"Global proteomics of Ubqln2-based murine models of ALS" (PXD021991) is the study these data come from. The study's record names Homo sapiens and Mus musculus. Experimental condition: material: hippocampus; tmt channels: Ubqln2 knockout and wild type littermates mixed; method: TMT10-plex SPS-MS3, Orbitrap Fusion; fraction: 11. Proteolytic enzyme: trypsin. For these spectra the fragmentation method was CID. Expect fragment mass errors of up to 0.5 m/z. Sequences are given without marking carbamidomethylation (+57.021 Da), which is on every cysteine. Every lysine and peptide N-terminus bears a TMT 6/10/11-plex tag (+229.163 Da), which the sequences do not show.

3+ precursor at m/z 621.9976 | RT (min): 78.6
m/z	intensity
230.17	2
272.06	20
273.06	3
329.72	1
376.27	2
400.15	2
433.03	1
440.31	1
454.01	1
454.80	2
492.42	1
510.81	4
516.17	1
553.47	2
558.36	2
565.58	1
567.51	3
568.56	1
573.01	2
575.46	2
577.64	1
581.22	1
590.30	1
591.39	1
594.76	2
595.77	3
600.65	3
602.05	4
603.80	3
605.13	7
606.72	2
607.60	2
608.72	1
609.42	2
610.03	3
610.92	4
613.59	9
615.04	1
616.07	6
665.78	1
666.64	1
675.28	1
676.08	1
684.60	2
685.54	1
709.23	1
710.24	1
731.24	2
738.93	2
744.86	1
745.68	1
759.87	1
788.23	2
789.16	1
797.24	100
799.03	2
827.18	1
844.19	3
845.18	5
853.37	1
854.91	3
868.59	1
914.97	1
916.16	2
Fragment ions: 272.06 (y2+ +PR) | 738.93 (y13++) | 510.81 (b8++) | 610.92 (b10++ +LS) | 797.24 (b13++ +QED)
Best match: ASPEVGHLLSQEDPR - probable, 95%
Modifications: only the fixed ones
Molecular formula: C77[13C]4H131N22[15N]O27
Monoisotopic mass: 1862.9689 Da
Mass error: +1.1 ppm
Bonds covered: 4 of 14
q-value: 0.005
From protein: Serine/threonine-protein kinase LMTK1 (Aatk, Q80YE4)
Stretches of unproven order: A1-S2, P3-L8, L9-S10, Q11-D13, P14-R15